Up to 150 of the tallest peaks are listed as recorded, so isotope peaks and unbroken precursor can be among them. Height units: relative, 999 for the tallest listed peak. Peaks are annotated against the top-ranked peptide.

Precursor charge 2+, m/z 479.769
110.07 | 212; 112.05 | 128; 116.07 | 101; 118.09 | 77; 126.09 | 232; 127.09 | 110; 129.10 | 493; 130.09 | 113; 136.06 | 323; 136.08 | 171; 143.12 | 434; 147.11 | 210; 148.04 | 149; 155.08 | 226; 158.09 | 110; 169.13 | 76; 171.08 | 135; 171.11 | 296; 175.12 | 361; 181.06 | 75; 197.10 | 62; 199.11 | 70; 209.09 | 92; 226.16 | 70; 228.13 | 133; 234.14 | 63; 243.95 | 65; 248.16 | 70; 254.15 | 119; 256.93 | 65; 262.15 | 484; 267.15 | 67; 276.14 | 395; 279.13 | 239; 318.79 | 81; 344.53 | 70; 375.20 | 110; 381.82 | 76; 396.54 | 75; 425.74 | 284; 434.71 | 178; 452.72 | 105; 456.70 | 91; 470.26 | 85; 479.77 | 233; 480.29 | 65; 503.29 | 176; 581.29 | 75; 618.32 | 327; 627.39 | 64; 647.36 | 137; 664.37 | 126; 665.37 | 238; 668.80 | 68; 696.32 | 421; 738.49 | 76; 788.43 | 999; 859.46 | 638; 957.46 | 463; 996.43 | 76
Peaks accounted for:
  175.12 y(1)
  375.20 y(3)
  503.29 y(4)
  618.32 y(5)
  788.43 y(7)
  859.46 y(8)
  171.11 b(2)
  228.13 b(3)
  158.09 y(1)-NH3
  143.12 a(2)
  479.77 p 2+
Rank 1: VAGLDKAER [99%]
Formula: C40H71N13O14 | Share of listed intensity explained: 34% | Cleavages seen: 7 of 8 | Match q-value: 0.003 | Measured neutral mass: 957.523 Da | Cleavage: one end was not made by the enzyme | Stretches of unproven order: A7-E8

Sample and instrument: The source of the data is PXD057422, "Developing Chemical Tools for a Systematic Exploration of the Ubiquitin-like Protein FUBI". Derived from Homo sapiens. The sample: strain: HEK293T; material: cell lysate pulldown; extract: neutravidin affinity pulldown. The peptides result from digestion with trypsin. Which instrument? Orbitrap Exploris 480. Multiply charged fragments may be listed at their singly charged m/z, since the data were charge-deconvoluted.